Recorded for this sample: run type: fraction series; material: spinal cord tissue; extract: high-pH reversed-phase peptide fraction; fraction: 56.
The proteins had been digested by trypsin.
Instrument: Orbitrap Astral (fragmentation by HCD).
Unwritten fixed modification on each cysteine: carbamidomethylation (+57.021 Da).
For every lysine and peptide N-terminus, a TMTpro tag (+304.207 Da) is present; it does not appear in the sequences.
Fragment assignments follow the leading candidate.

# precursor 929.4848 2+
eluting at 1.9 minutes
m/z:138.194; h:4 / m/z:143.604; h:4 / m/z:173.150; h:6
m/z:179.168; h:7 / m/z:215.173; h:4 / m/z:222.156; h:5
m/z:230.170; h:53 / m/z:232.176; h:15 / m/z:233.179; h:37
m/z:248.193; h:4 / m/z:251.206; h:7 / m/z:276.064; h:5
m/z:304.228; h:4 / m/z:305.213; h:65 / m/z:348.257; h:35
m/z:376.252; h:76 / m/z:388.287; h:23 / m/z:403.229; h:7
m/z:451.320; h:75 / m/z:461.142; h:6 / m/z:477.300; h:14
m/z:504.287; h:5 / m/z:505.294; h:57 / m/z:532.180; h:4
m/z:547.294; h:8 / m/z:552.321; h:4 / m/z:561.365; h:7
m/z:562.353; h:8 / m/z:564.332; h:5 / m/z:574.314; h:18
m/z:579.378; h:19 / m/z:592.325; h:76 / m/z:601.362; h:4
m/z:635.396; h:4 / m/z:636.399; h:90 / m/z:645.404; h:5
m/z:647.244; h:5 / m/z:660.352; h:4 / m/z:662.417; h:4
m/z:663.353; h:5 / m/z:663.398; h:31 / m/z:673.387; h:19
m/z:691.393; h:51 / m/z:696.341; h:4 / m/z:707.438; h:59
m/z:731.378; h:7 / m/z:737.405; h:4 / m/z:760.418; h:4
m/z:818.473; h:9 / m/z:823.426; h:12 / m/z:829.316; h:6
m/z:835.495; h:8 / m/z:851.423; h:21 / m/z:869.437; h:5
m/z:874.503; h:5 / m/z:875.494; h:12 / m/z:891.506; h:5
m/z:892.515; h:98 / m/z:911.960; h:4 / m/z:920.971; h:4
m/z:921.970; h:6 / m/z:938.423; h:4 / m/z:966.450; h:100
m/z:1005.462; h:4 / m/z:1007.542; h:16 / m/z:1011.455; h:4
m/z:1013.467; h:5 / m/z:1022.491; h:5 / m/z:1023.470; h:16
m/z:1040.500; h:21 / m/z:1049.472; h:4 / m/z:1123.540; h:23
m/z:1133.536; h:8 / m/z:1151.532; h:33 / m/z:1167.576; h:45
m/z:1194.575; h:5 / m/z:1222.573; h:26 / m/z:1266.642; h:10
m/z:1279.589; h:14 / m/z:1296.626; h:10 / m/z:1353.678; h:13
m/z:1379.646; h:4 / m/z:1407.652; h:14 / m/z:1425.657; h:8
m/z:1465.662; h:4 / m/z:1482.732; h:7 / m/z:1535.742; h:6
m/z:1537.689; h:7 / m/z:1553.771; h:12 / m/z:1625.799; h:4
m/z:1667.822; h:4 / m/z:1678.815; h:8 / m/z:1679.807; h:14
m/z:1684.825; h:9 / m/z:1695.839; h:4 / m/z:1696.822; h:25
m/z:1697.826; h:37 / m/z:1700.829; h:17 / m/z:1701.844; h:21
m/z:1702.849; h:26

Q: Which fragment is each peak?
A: y_1 = 451.320 | y_2 = 579.378 | y_3 = 636.399 | y_4 = 707.438 | y_5 = 835.495 | y_6 = 892.515 | y_7 = 1007.542 | y_8 = 1167.576 | y_9 = 1266.642 | y_10 = 1353.678 | b_1 = 376.252 | b_2 = 505.294 | b_3 = 592.325 | b_4 = 691.393 | b_5 = 851.423 | b_6 = 966.450 | b_7 = 1023.470 | b_8 = 1151.532 | b_9 = 1222.573 | b_10 = 1279.589 | b_11 = 1407.652 | y_2-H2O = 561.365 | y_2-NH3 = 562.353 | y_5-NH3 = 818.473 | y_6-NH3 = 875.494 | b_3-H2O = 574.314 | b_4-H2O = 673.387 | b_7-H2O = 1005.462 | a_1 = 348.257 | a_2 = 477.300 | a_3 = 564.332 | a_4 = 663.398 | a_5 = 823.426 | a_8 = 1123.540 | a_9 = 1194.575 | a_11 = 1379.646 | p-NH3++ = 920.971 | int. CD = 276.064 | int. CDGQ = 461.142 | intact tag = 305.213

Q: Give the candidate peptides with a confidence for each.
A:
- AESVCDGQAGQK (confident)

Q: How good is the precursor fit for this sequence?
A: Error in ppm: +0.2 (calculated m/z 929.4847).